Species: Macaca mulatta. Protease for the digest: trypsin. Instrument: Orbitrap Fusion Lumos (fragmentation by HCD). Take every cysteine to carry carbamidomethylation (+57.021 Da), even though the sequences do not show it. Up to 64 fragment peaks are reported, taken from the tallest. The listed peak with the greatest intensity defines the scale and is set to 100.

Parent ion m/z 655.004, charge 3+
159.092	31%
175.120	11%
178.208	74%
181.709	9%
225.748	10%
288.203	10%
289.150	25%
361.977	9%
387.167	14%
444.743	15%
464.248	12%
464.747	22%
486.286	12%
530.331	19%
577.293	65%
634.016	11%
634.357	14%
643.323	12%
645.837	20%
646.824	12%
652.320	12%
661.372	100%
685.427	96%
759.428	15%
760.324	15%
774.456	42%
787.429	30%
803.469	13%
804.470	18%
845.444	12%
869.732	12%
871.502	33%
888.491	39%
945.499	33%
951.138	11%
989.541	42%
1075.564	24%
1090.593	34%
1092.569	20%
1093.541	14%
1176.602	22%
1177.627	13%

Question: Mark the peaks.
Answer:
| m/z | ion |
|---|---|
| 175.120 | y1 |
| 288.203 | y2 |
| 530.331 | y4 |
| 661.372 | y5 |
| 774.456 | y6 |
| 888.491 | y7 |
| 989.541 | y8 |
| 1090.593 | y9 |
| 760.324 | b7 |

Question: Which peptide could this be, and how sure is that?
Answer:
1. NNKDSNSLTTNIMEILR, probability 99%
Probably co-isolated: RFICPLTGM[+15.9949]WPINTLK [z=3] - b4 577.293, y6 685.427, b6 787.429, y7 871.502, b8 945.499, y9 1075.564